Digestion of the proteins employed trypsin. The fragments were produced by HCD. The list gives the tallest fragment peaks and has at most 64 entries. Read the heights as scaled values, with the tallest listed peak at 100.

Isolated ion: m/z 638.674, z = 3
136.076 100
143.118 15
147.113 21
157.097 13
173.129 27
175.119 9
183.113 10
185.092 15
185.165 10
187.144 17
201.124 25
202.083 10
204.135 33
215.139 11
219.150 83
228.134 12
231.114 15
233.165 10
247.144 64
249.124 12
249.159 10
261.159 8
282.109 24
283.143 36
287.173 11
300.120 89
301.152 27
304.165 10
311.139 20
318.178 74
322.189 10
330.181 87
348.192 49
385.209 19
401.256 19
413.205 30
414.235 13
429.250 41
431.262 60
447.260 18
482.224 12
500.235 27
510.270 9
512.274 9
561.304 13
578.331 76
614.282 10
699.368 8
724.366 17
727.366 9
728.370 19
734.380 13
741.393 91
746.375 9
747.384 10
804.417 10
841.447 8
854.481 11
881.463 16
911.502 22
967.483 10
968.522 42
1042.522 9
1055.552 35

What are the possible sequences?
{"VFTVPSDLSGGLYFLNGK": "very high"}

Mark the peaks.
y1 +K = 147.113; y2 +G = 204.135; y3 +N = 318.178; y4 +L = 431.262; y5 +F = 578.331; y6 +Y = 741.393; y7 +L = 854.481; y8 +G = 911.502; y9 +G = 968.522; y10 +S = 1055.552; y14++ = 734.380; b2 +VF = 247.144; b3 +T = 348.192; b4 +V = 447.260; b7 +PSD = 746.375; y3-NH3 = 301.152; y4-NH3 = 414.235; y5-NH3 = 561.304; y6-NH3 = 724.366; b3-H2O = 330.181; b4-H2O = 429.250; b7-H2O = 728.370; b8-H2O = 841.447; b11-H2O = 1042.522; a2 = 219.150; int(PS-CO) = 157.097; int(TV-CO) = 173.129; int(TV-H2O) = 183.113; int(PS) = 185.092; int(TV) = 201.124; int(SGG) = 202.083; int(LN) = 228.134; int(FT-H2O) = 231.114; int(FL-CO) = 233.165; int(FT) = 249.124; int(FL) = 261.159; int(PSD-H2O) = 282.109; int(YF-CO) = 283.143; int(PSD) = 300.120; int(YF) = 311.139; int(TVPS) = 385.209; int(PSDL) = 413.205; int(PSDLS) = 500.235; Y immonium = 136.076